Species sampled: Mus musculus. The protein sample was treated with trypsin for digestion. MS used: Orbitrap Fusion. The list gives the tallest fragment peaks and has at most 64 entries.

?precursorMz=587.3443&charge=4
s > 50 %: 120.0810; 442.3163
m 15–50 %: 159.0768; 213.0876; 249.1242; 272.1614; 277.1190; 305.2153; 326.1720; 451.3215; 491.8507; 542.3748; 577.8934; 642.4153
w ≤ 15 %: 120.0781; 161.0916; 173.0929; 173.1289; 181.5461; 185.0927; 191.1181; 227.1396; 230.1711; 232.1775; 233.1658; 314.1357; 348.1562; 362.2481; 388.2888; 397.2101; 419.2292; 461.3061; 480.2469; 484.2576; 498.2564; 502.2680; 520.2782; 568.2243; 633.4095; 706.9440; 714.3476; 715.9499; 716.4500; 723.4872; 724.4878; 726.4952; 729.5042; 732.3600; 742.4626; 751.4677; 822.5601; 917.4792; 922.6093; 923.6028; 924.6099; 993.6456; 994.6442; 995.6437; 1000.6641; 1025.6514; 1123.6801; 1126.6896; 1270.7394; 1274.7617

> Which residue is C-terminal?
K, lysine.

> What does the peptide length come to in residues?
Residues: 16.

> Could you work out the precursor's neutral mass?
With 1.00728 as the proton mass, (m/z − 1.00728) × 4 = 2345.348 Da.

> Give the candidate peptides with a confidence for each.
  TGLFTPDLAFEATVK[TMTpro]K[TMTpro] (confidence 0.99)

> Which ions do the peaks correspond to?
451.32 y1 +K[TMTpro], 442.32 y2++ +K[TMTpro], 491.85 y3++ +V, 542.37 y4++ +T, 577.89 y5++ +A, 642.42 y6++ +E, 715.95 y7++ +F, 751.47 y8++ +A, 159.08 b2 +TG, 272.16 b3 +L, 419.23 b4 +F, 520.28 b5 +T, 732.36 b7 +PD, 633.41 y6-H2O++, 706.94 y7-H2O++, 742.46 y8-H2O++, 502.27 b5-H2O, 714.35 b7-H2O, 173.09 int AT, 185.09 int PD-CO, 213.09 int PD, 249.12 int FT, 277.12 int FE, 314.14 int TPD, 326.17 int PDL, 348.16 int AFE, 397.21 int PDLA, 120.08 Imm-F, 305.22 cleaved tag, 716.45 y7++ iso1

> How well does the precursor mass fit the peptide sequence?
Error -0.5 ppm vs. calculated m/z 587.3446.

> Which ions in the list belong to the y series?
y1, y2, y3, y4, y5, y6, y7 and y8.

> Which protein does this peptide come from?
Isoform 3 of Dynamin-1 (Dnm1, P39053-3), residues 400 to 415; it is shared, with other genes numbering 1.

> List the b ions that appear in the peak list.
b2, b3, b4, b5 and b7.